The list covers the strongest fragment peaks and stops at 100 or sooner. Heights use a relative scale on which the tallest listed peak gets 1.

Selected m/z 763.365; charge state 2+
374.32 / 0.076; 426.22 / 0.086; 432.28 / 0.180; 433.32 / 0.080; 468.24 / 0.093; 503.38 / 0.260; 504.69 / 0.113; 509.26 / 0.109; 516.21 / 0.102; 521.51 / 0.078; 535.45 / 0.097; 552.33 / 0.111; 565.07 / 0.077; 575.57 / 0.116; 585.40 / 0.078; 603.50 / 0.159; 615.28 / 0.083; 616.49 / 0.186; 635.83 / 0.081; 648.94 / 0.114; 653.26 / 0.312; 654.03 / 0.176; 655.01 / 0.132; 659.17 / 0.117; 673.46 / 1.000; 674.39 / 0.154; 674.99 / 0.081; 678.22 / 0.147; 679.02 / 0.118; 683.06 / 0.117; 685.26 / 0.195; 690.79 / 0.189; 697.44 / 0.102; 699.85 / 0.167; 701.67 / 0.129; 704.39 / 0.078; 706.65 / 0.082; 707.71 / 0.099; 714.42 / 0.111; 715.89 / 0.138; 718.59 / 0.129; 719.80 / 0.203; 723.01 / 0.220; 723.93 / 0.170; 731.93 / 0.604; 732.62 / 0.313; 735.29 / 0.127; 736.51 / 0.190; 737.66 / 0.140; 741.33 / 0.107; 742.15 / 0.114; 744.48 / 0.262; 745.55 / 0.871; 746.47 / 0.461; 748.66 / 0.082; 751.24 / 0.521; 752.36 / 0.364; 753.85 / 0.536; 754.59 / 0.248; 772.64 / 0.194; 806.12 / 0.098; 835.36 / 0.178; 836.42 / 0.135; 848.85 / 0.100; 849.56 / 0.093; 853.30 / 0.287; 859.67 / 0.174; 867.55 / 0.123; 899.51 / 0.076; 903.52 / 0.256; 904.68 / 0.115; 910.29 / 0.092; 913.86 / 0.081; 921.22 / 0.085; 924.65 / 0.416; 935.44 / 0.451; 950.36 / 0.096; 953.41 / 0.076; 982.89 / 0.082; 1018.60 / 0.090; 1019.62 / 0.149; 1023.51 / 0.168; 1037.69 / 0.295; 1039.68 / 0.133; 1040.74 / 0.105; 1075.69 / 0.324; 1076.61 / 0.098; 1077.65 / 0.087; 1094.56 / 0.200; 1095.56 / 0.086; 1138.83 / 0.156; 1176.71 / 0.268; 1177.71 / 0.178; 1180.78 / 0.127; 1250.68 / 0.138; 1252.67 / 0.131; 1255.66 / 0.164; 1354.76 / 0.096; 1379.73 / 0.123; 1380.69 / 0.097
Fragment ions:
432.28: y4
503.38: y5 +A
616.49: y6 +L
673.46: y7 +G
772.64: y8 +V
903.52: y9 +M
1018.60: y10 +D
1075.69: y11 +G
1176.71: y12 +T
653.26: y13^2+ +E
853.30: b8
1023.51: b10 +GL
1094.56: b11 +A
1250.68: b13 +GV
1379.73: b14 +E
835.36: b8-H2O
674.39: y7 iso1
904.68: y9 iso1
1095.56: b11 iso1
1177.71: y12 iso1
1380.69: b14 iso1
Candidates:
* GYETGDMVGLAGVEK	0.99
Modifications: none
Molecular formula: C65H104N16O24S
Matched intensity: 27%
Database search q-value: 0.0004
Neutral mass: 1524.715 Da
Residues whose order the peaks leave open: G1-Y2, G12-V13

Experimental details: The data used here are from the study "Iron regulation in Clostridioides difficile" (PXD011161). The specimen is from Clostridioides difficile 050-P50-2011. Cells lysed by sonication in urea/thiourea/CHAPS buffer, acetone precipitation, SDS-PAGE with lanes cut into 10 slices, in-gel trypsin digestion; nanoLC (self-packed C18, 80 min acetic acid/acetonitrile gradient) on an Orbitrap Elite. Proteins were proteolysed with trypsin. Peptides were fragmented with CID and the spectra were recorded on LTQ Orbitrap Elite. Fragment m/z values are accurate only to about 0.5.